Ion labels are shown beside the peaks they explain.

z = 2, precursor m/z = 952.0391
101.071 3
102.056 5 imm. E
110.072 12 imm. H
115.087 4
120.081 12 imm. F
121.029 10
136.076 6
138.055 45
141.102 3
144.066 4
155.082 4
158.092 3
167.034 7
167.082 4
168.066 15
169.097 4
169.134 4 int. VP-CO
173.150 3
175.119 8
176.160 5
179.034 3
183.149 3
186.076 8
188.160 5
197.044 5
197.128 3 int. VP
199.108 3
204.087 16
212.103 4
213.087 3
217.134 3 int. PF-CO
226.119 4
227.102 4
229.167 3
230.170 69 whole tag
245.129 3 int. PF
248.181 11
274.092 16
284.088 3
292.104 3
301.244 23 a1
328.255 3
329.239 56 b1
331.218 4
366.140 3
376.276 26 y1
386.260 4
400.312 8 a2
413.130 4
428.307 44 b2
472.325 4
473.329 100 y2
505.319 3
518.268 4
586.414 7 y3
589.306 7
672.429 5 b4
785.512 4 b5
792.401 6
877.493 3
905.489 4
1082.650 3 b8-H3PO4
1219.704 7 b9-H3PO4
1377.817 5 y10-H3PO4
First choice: (tmt)-VVPFIS(ph)VEHIPK(tmt) (confidence 0.90)
Mods: a TMT 6/10/11-plex tag on the N-terminus, phosphorylation on S6 and a TMT 6/10/11-plex tag on K12; Calculated mass: 1902.0786 Da; Error: -7.8 ppm; Matched intensity: 60%; Bonds covered: 7 of 11; Measured neutral mass: 1902.064 Da

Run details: The sample was obtained from Homo sapiens. Sample conditions: strain: MCF-7; material: cells; mixed conditions: estrogen; estrogen plus rapamycin. Run on Q Exactive.